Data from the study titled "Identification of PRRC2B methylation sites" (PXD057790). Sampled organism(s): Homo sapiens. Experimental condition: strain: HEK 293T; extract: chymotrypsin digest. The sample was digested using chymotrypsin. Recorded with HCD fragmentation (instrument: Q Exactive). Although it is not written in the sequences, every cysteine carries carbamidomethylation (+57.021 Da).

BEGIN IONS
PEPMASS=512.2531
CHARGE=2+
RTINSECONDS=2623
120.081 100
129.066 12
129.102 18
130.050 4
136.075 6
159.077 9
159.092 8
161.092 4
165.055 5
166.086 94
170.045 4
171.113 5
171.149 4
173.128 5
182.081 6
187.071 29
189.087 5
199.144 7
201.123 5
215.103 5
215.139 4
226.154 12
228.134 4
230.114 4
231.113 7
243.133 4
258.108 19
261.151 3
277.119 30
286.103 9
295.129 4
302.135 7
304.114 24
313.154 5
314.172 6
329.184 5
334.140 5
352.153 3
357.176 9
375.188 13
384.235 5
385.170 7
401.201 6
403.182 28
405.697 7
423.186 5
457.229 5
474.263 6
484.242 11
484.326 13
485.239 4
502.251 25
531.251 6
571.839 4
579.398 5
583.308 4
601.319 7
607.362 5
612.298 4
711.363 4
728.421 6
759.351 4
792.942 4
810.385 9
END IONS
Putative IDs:
- TSDVVVAGEF (0.99)
Calculated mass: 1022.4920 Da
Precursor mass error: -0.4 ppm
Intensity explained: 72%
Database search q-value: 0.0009
Precursor neutral mass: 1022.492 Da
Annotation:
120.081,immonium F
166.086,y1
277.119,y2-H2O
187.071,internal GE
403.182,b4
502.251,b5
304.114,b3
258.108,internal AGE
375.188,a4
129.066,internal AG
484.242,b5-H2O
357.176,internal VAGE
286.103,b3-H2O
159.077,internal GE-CO
302.135,internal SDV
199.144,internal VV
385.170,b4-H2O
601.319,b6
314.172,internal DVV
401.201,internal SDVV
423.186,y4
171.113,internal VA
334.140,y3-H2O
189.087,b2
215.103,internal DV
161.092,a2
583.308,b6-H2O
711.363,b8-H2O
295.129,y2
171.149,internal VV-CO
228.134,internal VAG
352.153,y3